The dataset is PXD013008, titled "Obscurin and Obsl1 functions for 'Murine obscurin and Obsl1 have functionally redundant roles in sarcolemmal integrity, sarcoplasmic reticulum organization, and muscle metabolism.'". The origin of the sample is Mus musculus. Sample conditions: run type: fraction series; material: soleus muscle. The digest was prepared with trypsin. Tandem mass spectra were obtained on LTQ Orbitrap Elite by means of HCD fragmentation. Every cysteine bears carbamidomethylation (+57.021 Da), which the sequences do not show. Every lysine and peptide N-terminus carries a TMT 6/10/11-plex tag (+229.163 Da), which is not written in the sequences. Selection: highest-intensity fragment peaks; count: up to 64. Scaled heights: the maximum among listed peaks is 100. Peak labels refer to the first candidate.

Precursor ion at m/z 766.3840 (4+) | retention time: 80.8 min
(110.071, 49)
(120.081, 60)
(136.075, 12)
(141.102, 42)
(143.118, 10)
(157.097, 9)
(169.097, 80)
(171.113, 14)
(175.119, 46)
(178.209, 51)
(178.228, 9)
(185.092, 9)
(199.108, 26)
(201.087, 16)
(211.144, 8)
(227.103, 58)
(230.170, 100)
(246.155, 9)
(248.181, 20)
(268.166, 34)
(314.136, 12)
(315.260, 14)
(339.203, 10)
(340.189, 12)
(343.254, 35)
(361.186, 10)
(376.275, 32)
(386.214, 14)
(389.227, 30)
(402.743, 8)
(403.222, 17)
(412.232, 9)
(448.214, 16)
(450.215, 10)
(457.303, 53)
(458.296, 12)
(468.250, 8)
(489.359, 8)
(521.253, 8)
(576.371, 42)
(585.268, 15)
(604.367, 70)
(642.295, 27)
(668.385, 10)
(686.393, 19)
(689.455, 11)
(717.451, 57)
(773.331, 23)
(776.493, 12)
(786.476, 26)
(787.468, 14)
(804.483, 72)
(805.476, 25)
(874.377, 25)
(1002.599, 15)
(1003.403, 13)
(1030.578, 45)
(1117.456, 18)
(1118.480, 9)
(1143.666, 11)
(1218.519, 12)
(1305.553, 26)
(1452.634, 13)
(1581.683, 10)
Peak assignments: {"175.119": "y1 +R", "361.186": "y3 +AD", "448.214": "y4 +S", "585.268": "y5 +H", "642.295": "y6 +G", "773.331": "y7 +M", "874.377": "y8 +T", "1117.456": "y10 +NE", "1218.519": "y11 +T", "1305.553": "y12 +S", "1452.634": "y13 +F", "1581.683": "y14 +E", "343.254": "b1 +L", "457.303": "b2 +N", "604.367": "b3 +F", "717.451": "b4 +L", "804.483": "b5 +S", "1030.578": "b7 +PE", "1143.666": "b8 +L", "786.476": "b5-H2O", "787.468": "b5-NH3", "315.260": "a1", "576.371": "a3", "689.455": "a4", "776.493": "a5", "141.102": "int. PA-CO", "143.118": "int. AV-CO", "157.097": "int. SP-CO", "169.097": "int. PA", "171.113": "int. AV", "185.092": "int. SP", "199.108": "int. PE-CO", "201.087": "int. AE", "211.144": "int. LP", "227.103": "int. PE", "268.166": "int. PAV", "314.136": "int. SPE", "339.203": "int. PAVA", "340.189": "int. PEL", "468.250": "int. PAVAE", "110.071": "Imm-H", "120.081": "Imm-F", "230.170": "tag ion"}
Proposed sequence: LNFLSPELPAVAEFSTNETMGHSADR
Estimated confidence: almost certain
Could also be: n/a
Modified residues: only the fixed ones | Molecular formula: C131[13C]4H209N34[15N]O44S | Calculated mass: 3061.5018 Da | Mass error: +1.7 ppm | Protein match: Trifunctional enzyme subunit beta, mitochondrial (Hadhb, Q99JY0) | Protein positions: 205-230 | Protein's organism: Mus musculus | Neutral mass: 3061.507 Da